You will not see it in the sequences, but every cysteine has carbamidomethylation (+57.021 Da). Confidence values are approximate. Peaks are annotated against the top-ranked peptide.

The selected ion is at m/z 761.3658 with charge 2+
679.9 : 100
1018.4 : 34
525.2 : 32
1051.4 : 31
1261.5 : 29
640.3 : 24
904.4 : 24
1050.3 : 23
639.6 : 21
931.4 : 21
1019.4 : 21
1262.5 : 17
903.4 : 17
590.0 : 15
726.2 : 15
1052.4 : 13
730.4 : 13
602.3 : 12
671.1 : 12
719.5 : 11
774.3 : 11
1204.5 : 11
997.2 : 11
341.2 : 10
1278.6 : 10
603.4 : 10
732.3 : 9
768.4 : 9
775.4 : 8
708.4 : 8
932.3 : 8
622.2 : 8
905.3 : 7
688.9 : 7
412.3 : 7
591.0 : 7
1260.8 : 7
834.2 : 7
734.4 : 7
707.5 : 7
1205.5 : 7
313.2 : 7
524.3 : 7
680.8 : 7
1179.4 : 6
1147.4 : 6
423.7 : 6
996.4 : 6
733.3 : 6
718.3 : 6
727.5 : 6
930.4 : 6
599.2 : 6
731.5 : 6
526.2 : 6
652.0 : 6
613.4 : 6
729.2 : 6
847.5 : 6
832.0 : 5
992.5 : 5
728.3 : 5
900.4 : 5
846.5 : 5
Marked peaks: {"313.2": "y2 +QR[Label:13C(6)15N(4)]", "412.3": "y3 +V", "525.2": "y4 +L", "640.3": "y5 +D", "768.4": "y6 +Q", "931.4": "y7 +Y", "1018.4": "y8 +S", "1147.4": "y9 +E", "1204.5": "y10 +G", "1261.5": "y11 +G", "679.9": "y12²⁺ +P", "997.2": "b9", "726.2": "a7", "526.2": "y4+i", "932.3": "y7+i", "1019.4": "y8+i", "1205.5": "y10+i", "1262.5": "y11+i"}
First choice: YPGGESYQDLVQR[Label:13C(6)15N(4)], confident
Mods: a heavy SILAC label on R13; Molecular formula: C60[13C]6H98N14[15N]4O23; Error: +2.3 ppm; Bonds covered: 11 of 12; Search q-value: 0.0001; Observed mass: 1520.717 Da

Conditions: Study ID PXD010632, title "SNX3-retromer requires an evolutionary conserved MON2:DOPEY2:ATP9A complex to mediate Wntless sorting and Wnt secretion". The sample was obtained from Homo sapiens. Conditions of this sample: strain: RPE-1; material: cell lysate; extract: GFP nanotrap immunoprecipitation; silac channels: GFP (light), GFP-SNX3 (medium), GFP-SNX12 (heavy). Cleaved with trypsin. Acquisition details: instrument LTQ Orbitrap Velos, fragmentation CID. The fragment scans are low resolution (about ±0.5 m/z).